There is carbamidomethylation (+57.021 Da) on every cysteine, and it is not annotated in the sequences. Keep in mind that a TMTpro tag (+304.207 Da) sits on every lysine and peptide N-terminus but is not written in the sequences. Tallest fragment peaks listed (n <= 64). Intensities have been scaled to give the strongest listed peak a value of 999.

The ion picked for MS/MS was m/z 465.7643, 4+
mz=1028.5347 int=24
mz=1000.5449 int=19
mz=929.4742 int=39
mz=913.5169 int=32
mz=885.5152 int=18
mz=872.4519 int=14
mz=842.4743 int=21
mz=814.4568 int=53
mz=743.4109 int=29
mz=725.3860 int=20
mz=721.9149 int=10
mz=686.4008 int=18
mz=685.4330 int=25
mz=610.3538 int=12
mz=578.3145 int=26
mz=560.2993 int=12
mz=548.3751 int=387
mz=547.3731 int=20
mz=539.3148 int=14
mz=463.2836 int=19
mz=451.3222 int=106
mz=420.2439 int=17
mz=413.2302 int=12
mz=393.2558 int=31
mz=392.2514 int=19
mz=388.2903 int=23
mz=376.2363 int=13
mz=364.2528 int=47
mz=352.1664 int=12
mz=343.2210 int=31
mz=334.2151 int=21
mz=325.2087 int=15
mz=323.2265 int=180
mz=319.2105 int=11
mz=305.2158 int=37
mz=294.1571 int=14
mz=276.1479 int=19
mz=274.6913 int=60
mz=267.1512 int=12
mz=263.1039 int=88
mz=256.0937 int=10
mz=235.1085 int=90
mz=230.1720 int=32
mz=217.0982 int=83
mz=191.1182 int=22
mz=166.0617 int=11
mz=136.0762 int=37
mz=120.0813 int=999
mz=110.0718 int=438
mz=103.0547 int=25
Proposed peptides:
1) FDASFFGVHPK	secure, 99%
Elemental formula: C77[13C]14H132N16[15N]4O21
Error: +2.9 ppm
Backbone bonds with an ion: 5 of 10
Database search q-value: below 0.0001
Protein: Fatty acid synthase (Fasn, P19096)
Protein positions: 60-70
Organism: Mus musculus
Observed mass: 1859.028 Da
Labelled peaks: 110.0718 Imm-H, 120.0813 Imm-F, 217.0982 internal SF-H2O, 235.1085 internal SF, 274.6913 y2++, 294.1571 internal GVH, 305.2158 tag ion, 343.2210 y3++, 352.1664 internal FFG, 451.3222 y1+, 539.3148 a2+, 548.3751 y2+, 610.3538 a3+, 685.4330 y3+, 725.3860 b4+, 872.4519 b5+

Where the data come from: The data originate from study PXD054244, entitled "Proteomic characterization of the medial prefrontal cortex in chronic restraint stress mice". The specimen is from Mus musculus. Conditions of this sample: material: medial prefrontal cortex. Protein cleavage by trypsin. The experiment used Orbitrap Fusion Lumos as its mass spectrometer.